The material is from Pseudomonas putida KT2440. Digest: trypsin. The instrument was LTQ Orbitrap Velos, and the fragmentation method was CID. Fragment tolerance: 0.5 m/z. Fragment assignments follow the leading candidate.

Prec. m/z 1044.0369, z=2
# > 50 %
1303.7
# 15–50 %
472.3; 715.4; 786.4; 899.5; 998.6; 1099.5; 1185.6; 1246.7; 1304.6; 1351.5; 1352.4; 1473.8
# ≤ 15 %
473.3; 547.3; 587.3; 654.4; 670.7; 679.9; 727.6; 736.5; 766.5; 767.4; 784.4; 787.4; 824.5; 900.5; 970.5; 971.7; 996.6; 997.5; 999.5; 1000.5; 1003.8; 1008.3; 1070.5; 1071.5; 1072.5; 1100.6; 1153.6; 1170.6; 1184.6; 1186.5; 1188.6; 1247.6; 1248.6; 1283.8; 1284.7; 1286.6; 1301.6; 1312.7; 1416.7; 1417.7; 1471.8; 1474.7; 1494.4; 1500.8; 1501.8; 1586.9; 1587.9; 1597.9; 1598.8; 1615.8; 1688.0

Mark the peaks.
472.3: y4, 587.3: y5 +D, 715.4: y6 +Q, 786.4: y7 +A, 899.5: y8 +L, 998.6: y9 +V, 1099.5: y10 +T, 1246.7: y11 +F, 1303.7: y12 +G, 1416.7: y13 +I, 1473.8: y14 +G, 1586.9: y15 +L, 1688.0: y16 +T, 784.4: b8, 1188.6: b12, 1301.6: b13 +L, 1500.8: b15 +AQ, 1615.8: b16 +D, 1286.6: y12-NH3, 654.4: b7-NH3, 766.5: b8-H2O, 767.4: b8-NH3, 824.5: b9-NH3, 970.5: b10-H2O, 1071.5: b11-H2O, 1170.6: b12-H2O, 1283.8: b13-H2O, 1597.9: b16-H2O, 1587.9: a16, 787.4: y7 isotope, 900.5: y8 isotope, 999.5: y9 isotope, 1100.6: y10 isotope, 1247.6: y11 isotope, 1304.6: y12 isotope, 1417.7: y13 isotope, 1474.7: y14 isotope, 1501.8: b15 isotope

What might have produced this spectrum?
QAAETLGIGFTVLAQDPAER
Est. probability: 99%